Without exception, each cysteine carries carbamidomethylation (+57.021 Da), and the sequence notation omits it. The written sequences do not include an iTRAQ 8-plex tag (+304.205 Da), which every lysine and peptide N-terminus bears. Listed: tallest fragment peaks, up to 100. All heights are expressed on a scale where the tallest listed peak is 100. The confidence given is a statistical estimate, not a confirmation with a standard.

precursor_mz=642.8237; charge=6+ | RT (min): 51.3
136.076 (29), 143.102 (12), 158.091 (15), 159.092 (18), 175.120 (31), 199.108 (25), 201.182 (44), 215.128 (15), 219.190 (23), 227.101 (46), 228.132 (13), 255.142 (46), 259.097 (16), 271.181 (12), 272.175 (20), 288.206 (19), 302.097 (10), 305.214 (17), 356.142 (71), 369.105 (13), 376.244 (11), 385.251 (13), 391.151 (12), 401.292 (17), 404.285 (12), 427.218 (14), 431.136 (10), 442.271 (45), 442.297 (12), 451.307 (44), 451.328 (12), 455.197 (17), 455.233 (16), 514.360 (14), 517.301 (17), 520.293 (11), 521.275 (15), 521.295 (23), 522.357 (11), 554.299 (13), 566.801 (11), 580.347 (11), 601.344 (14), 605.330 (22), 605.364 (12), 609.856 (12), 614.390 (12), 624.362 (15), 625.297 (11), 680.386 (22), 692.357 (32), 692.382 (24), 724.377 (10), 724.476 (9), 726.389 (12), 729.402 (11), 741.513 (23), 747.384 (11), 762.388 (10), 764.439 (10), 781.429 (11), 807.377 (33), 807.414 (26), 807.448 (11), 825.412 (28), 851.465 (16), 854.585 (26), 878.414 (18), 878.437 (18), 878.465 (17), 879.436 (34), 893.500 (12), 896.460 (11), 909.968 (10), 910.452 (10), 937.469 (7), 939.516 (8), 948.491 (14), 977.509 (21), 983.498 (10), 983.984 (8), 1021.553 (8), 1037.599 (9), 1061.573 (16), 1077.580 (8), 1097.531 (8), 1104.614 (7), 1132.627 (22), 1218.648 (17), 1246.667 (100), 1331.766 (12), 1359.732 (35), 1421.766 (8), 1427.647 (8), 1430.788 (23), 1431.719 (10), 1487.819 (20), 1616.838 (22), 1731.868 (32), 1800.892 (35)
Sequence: TDSRPSIANLAGEN(deam)SFIDNLPEEVVAN(deam)SYGLPR 0.95
Mods: deamidation on N14 and deamidation on N27 | Calculated mass: 3850.9168 Da | Precursor mass error: -4.7 ppm | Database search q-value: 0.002 | Precursor neutral mass: 3850.899 Da
Ions assigned: imm. Y (136.08), y1-NH3 (158.09), y1 (175.12), y2-NH3 (255.14), y2 (272.18), int(GEN(deam)) (302.10), tag ion (305.21), y3 (385.25), y4 (442.27), b2 (521.30), y5 (605.33), b10 2+ (680.39), y6 (692.38), b4-NH3 (747.38), y7 (807.41), y8 (878.44), b15 2+ (909.97), b6 (948.49), y9 (977.51), b16 2+ (983.50), b7 (1061.57), b18 2+ (1097.53), b8 (1132.63), b9 (1246.67), a10 (1331.77), b10 (1359.73), b11 (1430.79), y13 (1431.72), b12 (1487.82), b13 (1616.84), b14 (1731.87), b15-H2O (1800.89)

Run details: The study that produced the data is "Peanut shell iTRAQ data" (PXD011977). Sample source (organism): Arachis hypogaea. The sample: run type: fraction series; material: shell; extract: high-pH reversed-phase peptide fraction; itraq channels: mixed treatment conditions. Digestion of the proteins employed trypsin. Instrument used: TripleTOF 5600.